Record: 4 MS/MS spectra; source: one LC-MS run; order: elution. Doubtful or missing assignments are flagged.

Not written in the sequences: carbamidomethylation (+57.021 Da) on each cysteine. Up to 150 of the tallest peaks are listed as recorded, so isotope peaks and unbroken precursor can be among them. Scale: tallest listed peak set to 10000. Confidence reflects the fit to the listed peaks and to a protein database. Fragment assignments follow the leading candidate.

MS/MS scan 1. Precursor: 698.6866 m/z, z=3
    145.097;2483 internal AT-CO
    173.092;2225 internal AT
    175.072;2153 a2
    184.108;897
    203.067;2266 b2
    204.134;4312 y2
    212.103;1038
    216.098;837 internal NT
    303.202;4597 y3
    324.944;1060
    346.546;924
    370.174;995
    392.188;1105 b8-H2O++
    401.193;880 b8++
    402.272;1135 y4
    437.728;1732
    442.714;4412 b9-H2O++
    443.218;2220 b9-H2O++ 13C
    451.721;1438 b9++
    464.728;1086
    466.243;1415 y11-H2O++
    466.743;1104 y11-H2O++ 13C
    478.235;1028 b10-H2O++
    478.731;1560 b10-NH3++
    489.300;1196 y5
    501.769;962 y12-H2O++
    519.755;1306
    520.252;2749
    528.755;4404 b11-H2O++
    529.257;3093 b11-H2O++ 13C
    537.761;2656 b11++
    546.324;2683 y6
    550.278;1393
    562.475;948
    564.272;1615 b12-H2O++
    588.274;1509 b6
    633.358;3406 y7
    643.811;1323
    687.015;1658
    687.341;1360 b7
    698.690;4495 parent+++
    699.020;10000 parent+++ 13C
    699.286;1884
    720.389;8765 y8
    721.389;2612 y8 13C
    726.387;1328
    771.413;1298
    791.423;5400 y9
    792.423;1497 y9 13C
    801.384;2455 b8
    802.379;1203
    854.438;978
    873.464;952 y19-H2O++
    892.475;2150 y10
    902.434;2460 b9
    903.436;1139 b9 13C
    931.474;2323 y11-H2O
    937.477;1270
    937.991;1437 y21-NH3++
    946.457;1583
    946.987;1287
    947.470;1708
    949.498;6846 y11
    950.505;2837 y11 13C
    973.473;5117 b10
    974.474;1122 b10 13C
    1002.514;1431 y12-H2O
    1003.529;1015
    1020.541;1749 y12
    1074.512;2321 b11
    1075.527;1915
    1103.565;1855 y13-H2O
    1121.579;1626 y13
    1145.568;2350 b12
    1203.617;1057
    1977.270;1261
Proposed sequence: N(+0.98)SGATRVNTATAGTASSGSVVGK (confidence 0.85)

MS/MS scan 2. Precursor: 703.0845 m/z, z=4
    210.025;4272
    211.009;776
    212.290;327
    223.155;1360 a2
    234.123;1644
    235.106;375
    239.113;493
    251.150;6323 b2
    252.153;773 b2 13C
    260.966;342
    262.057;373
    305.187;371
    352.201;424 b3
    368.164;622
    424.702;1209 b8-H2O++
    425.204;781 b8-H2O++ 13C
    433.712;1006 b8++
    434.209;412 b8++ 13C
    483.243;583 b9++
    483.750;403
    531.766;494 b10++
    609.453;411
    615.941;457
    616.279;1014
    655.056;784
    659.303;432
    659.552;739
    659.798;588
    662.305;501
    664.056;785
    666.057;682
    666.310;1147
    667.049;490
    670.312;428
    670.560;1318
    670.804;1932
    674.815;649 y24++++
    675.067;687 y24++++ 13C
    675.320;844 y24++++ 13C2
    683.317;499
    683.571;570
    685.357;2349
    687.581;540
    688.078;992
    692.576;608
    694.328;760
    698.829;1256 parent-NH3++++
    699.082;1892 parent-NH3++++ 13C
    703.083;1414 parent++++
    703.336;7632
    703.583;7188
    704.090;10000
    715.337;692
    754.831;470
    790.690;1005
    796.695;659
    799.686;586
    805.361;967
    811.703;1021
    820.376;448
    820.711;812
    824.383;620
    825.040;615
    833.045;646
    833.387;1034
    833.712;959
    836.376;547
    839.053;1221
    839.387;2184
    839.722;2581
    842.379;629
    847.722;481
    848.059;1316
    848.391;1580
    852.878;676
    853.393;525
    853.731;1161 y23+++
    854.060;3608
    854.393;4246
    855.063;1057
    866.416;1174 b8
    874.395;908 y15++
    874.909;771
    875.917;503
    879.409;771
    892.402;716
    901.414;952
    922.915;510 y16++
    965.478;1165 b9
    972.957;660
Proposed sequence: LHTAGRDDVPPVPTTATYDTEQMKK with a calcium ion in place of two protons (+37.947 Da) (unlocalised) (confidence 0.40)

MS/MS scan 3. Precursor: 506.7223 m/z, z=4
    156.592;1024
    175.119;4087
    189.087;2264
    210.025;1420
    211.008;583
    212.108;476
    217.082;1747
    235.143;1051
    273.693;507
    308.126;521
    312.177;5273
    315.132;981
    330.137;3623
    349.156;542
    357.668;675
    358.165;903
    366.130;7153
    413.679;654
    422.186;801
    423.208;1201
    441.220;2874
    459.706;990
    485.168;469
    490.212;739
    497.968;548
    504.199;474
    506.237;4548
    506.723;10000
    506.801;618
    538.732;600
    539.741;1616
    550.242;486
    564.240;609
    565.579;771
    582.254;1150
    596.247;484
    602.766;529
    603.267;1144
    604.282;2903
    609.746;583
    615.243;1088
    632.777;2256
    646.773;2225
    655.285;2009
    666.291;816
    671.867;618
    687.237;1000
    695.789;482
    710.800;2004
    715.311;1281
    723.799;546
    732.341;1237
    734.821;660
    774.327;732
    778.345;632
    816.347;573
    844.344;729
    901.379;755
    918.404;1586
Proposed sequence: no peptide assigned

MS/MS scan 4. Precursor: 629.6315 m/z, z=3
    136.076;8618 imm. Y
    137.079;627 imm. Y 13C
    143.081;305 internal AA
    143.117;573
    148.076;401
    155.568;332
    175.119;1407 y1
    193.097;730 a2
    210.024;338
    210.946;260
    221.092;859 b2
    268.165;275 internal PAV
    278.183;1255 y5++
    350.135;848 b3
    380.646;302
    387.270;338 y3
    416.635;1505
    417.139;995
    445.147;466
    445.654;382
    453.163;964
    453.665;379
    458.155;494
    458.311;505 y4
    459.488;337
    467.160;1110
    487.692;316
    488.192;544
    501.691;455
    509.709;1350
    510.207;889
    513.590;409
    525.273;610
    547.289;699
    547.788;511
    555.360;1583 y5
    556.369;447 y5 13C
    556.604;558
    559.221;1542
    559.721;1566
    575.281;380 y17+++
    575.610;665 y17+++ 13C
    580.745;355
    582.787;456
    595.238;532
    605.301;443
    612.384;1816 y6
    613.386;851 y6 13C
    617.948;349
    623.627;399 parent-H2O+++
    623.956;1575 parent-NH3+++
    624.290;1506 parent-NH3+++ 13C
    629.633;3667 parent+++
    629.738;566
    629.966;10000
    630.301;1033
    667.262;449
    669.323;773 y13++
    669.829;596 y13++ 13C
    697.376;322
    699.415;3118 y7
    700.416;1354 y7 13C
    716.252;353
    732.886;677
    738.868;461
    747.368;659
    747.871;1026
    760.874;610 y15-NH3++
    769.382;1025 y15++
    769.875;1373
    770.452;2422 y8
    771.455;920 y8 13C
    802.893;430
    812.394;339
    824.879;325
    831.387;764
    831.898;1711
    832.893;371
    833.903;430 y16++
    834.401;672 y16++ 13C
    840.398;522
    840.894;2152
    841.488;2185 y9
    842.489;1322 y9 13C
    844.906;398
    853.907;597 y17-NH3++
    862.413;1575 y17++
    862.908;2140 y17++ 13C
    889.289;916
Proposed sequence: YGESLEDTIAASGPAVLR with a calcium ion in place of two protons (+37.947 Da) (unlocalised) (confidence 0.90)

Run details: Species listed for the study: Leishmania tarentolae and Trypanosoma cruzi cruzi. The digesting enzyme was trypsin. Which instrument? Q Exactive.